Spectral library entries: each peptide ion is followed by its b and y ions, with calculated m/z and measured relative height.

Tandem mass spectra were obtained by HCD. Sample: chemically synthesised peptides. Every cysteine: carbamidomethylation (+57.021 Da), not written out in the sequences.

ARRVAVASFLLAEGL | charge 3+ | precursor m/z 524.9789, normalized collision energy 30
(132.102, 36) = y1
(189.123, 41) = y2
(318.166, 3) = y3
(389.203, 3) = y4
(479.783, 16) = b9^2+
(536.325, 59) = b10^2+
(592.867, 100) = b11^2+
(628.385, 78) = b12^2+
(692.907, 91) = b13^2+
(721.417, 46) = b14^2+

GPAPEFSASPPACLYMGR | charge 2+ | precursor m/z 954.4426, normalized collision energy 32
(155.081, 13) = b2
(175.119, 2) = y1
(226.119, 7) = b3
(232.140, 4) = y2
(323.171, 3) = b4
(363.181, 4) = y3
(452.214, 4) = b5
(526.244, 6) = y4
(532.754, 11) = y9^2+
(599.282, 3) = b6
(639.328, 3) = y5
(686.314, 3) = b7
(757.352, 3) = b8
(799.359, 3) = y6
(841.887, 3) = y15^2+
(844.384, 3) = b9
(870.396, 3) = y7
(967.449, 15) = y8
(1064.502, 100) = y9
(1151.534, 40) = y10
(1222.571, 25) = y11
(1309.603, 34) = y12
(1456.671, 17) = y13
(1585.714, 5) = y14
(1682.766, 7) = y15
(1753.804, 3) = y16

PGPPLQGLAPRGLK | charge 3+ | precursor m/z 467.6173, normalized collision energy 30
(147.113, 46) = y1
(155.081, 71) = b2
(252.134, 27) = b3
(321.208, 17) = y6^2+
(349.187, 41) = b4
(462.271, 47) = b5
(526.832, 18) = y10^2+
(570.372, 75) = y5
(575.359, 91) = y11^2+
(623.885, 100) = y12^2+
(641.409, 57) = y6
(647.351, 28) = b7
(652.396, 67) = y13^2+
(811.515, 87) = y8
(939.573, 21) = y9
(1149.710, 26) = y11

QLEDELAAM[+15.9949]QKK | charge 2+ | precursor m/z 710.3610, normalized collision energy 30
(147.113, 20) = y1
(242.150, 28) = b2
(275.208, 10) = y2
(371.193, 19) = b3
(467.755, 20) = y8^2+
(486.219, 5) = b4
(550.302, 22) = y4
(589.790, 22) = y10^2+
(615.262, 6) = b5
(621.339, 53) = y5
(646.332, 29) = y11^2+
(692.376, 100) = y6
(805.460, 46) = y7
(934.503, 26) = y8
(1049.530, 44) = y9
(1178.572, 60) = y10

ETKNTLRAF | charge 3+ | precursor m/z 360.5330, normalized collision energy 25
(166.086, 18) = y1
(180.100, 1) = b3^2+
(237.121, 5) = b4^2+
(237.123, 5) = y2
(253.658, 1) = y4^2+
(304.182, 3) = y5^2+
(344.187, 1) = b6^2+
(361.203, 85) = y6^2+
(393.224, 100) = y3
(425.251, 3) = y7^2+
(457.756, 1) = b8^2+
(473.235, 1) = b4
(475.775, 5) = y8^2+
(506.309, 44) = y4
(574.283, 1) = b5
(607.356, 7) = y5
(721.399, 5) = y6

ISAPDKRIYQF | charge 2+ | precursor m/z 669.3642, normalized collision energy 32
(166.086, 7) = y1
(201.123, 19) = b2
(272.160, 2) = b3
(294.145, 7) = y2
(384.722, 1) = b7^2+
(427.748, 12) = y6^2+
(441.264, 1) = b8^2+
(457.208, 2) = y3
(484.240, 1) = b5
(485.261, 2) = y7^2+
(522.795, 2) = b9^2+
(533.788, 100) = y8^2+
(569.306, 46) = y9^2+
(570.292, 1) = y4
(586.825, 6) = b10^2+
(612.822, 48) = y10^2+
(726.393, 9) = y5
(768.436, 5) = b7
(854.488, 58) = y6
(881.520, 3) = b8
(969.515, 17) = y7
(1044.584, 7) = b9
(1066.568, 76) = y8
(1137.605, 21) = y9
(1172.642, 1) = b10
(1224.637, 24) = y10

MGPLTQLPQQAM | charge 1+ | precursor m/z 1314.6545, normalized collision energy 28
(150.058, 1) = y1
(221.095, 1) = y2
(286.122, 2) = b3
(349.154, 9) = y3
(399.206, 3) = b4
(477.213, 2) = y4
(500.254, 4) = b5
(574.265, 100) = y5
(628.312, 14) = b6
(687.349, 27) = y6
(741.396, 46) = b7
(815.408, 3) = y7
(838.449, 2) = b8
(916.456, 2) = y8
(966.508, 5) = b9
(1094.566, 9) = b10
(1126.593, 5) = y10
(1165.603, 9) = b11
(1183.614, 1) = y11

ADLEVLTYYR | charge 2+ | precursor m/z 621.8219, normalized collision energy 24
(175.119, 4) = y1
(187.071, 6) = b2
(300.155, 21) = b3
(338.182, 10) = y2
(407.727, 1) = y6^2+
(429.198, 36) = b4
(472.248, 1) = y7^2+
(501.246, 21) = y3
(528.266, 30) = b5
(528.790, 11) = y8^2+
(602.293, 63) = y4
(641.350, 12) = b6
(715.377, 100) = y5
(742.398, 4) = b7
(814.446, 74) = y6
(905.461, 1) = b8
(943.488, 44) = y7
(1056.572, 8) = y8
(1171.599, 1) = y9

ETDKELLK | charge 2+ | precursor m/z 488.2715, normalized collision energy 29
(147.113, 100) = y1
(231.098, 7) = b2
(260.197, 23) = y2
(315.713, 5) = y5^2+
(373.226, 4) = y6^2+
(373.281, 12) = y3
(423.750, 19) = y7^2+
(502.324, 15) = y4
(630.419, 6) = y5
(745.445, 30) = y6
(829.430, 20) = b7
(846.493, 15) = y7

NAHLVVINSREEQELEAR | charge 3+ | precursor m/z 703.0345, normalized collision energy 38
(175.119, 58) = y1
(186.087, 3) = b2
(246.156, 74) = y2
(323.146, 70) = b3
(375.199, 3) = y3
(436.230, 15) = b4
(488.283, 19) = y4
(535.299, 7) = b5
(617.325, 6) = y5
(617.339, 6) = b11^2+
(623.805, 4) = y10^2+
(634.367, 3) = b6
(680.826, 10) = y11^2+
(737.368, 19) = y12^2+
(745.384, 16) = y6
(786.902, 44) = y13^2+
(836.437, 100) = y14^2+
(874.427, 11) = y7
(892.979, 73) = y15^2+
(961.508, 12) = y16^2+
(1003.469, 16) = y8

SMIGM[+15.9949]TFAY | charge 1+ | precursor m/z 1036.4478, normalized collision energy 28
(219.080, 56) = b2
(253.118, 25) = y2
(332.164, 38) = b3
(389.185, 88) = b4
(400.187, 26) = y3
(501.234, 30) = y4
(536.221, 85) = b5
(637.268, 100) = b6
(648.270, 23) = y5
(705.291, 30) = y6
(784.337, 57) = b7
(818.375, 51) = y7
(855.374, 57) = b8

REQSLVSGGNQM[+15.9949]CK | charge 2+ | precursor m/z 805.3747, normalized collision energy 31
(147.113, 12) = y1
(286.151, 13) = b2
(307.143, 61) = y2
(414.210, 9) = b3
(454.179, 26) = y3
(501.242, 5) = b4
(514.760, 3) = b10^2+
(578.789, 14) = b11^2+
(582.237, 6) = y4
(614.326, 31) = b5
(652.307, 9) = b12^2+
(713.394, 100) = b6
(753.302, 4) = y6
(800.426, 34) = b7
(810.323, 20) = y7
(857.448, 13) = b8
(897.355, 42) = y8
(914.469, 13) = b9
(996.424, 16) = y9
(1028.512, 29) = b10
(1156.571, 31) = b11
(1303.606, 19) = b12
(1463.637, 4) = b13

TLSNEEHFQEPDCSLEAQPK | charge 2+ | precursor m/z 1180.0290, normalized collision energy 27
(244.166, 100) = y2
(372.224, 11) = y3
(443.261, 31) = y4
(572.304, 14) = y5
(674.299, 8) = b6
(772.420, 10) = y7
(811.358, 25) = b7
(843.383, 24) = y14^2+
(907.904, 8) = y15^2+
(932.451, 25) = y8
(958.427, 28) = b8
(958.902, 8) = b16^2+
(972.426, 8) = y16^2+
(994.421, 8) = b17^2+
(1072.963, 28) = y18^2+
(1086.485, 38) = b9
(1144.530, 96) = y10
(1215.528, 91) = b10
(1273.573, 30) = y11
(1401.631, 20) = y12
(1427.607, 19) = b12
(1548.700, 24) = y13
(1814.801, 7) = y15
(1916.797, 10) = b16